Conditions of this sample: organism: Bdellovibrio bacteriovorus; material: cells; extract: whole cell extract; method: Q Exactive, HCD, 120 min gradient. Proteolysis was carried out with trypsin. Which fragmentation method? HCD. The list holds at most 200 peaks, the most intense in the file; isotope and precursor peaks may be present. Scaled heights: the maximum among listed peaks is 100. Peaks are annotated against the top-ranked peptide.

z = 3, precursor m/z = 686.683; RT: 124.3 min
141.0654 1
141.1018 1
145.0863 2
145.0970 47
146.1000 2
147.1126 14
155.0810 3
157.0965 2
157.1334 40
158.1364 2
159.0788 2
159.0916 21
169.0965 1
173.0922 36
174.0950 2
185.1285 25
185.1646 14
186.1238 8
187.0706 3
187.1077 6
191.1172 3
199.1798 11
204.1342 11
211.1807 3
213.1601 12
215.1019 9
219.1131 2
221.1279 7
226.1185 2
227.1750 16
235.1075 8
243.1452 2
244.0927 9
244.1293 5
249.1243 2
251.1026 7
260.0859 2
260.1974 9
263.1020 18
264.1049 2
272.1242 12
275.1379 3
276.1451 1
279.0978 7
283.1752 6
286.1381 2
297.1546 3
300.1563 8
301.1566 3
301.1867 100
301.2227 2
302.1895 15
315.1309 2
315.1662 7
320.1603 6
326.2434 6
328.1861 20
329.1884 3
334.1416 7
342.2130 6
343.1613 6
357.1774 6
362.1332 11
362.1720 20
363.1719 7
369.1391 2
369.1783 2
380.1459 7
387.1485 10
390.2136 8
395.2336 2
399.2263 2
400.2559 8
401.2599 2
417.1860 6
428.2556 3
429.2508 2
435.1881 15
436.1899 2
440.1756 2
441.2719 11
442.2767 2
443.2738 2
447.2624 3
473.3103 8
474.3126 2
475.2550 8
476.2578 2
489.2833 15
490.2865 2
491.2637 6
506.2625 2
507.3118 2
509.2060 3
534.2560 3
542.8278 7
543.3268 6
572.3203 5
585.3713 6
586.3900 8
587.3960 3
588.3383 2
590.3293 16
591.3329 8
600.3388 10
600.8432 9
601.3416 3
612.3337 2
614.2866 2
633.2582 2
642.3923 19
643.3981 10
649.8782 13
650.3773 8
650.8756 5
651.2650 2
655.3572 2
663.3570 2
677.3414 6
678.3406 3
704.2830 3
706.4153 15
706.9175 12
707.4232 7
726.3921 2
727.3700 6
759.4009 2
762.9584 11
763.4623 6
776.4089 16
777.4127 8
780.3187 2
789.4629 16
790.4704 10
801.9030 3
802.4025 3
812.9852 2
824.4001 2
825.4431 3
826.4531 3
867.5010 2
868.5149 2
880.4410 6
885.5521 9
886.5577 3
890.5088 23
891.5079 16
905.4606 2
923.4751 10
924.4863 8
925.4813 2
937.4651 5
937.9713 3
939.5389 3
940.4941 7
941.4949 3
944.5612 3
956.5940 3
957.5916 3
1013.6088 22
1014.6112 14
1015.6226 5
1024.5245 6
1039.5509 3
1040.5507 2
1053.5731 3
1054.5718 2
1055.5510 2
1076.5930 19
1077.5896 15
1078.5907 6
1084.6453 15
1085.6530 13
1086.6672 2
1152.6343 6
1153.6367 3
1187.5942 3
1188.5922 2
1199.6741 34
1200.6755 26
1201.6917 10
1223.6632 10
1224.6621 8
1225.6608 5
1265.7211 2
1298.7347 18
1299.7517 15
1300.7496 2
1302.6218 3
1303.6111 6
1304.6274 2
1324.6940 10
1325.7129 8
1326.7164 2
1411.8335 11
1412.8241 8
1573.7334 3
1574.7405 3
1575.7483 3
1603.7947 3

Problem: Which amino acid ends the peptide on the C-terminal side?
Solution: Residue: lysine (K).

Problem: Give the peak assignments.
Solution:
147.11,y1
157.13,a2
158.14,a2 M+1
159.09,imm W
185.13,b2
186.12,y2-H2O
187.11,y2-NH3
204.13,y2
243.15,internal GGK
244.09,internal ADG
272.12,internal DGV
283.18,y3-H2O
300.16,b3
301.16,b3 M+1
301.19,y3
302.19,y3 M+1
342.21,internal GGKV
343.16,internal ADGV
357.18,b4
362.13,internal DYT-H2O
380.15,internal DYT
387.15,internal DGVD
390.21,internal FGGK
395.23,y8++
400.26,y4
401.26,y4 M+1
435.19,internal GVDY
436.19,internal GVDY M+1
585.37,y6
612.33,y11++
642.39,y7
643.40,y7 M+1
789.46,y8
790.47,y8 M+1
801.90,y14++
802.40,y14++ M+1
890.51,y9
891.51,y9 M+1
937.47,y17++
937.97,y17++ M+1
1076.59,y10
1077.59,y10 M+1
1078.59,y10 M+2
1223.66,y11
1224.66,y11 M+1
1225.66,y11 M+2
1324.69,y12

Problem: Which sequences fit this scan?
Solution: LADGVDYTFWTFGGKVPGK (0.99)

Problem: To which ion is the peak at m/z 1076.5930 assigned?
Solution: Identity of m/z 1076.5930: y10 - the last 10 residues (WTFGGKVPGK), charge 1+.

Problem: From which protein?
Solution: Copper-containing nitrite reductase (B9G79_06270, A0A1Z3N6X4, Bdellovibrio bacteriovorus), residues 67 to 85; the same sequence is also encoded elsewhere (other genes: 2).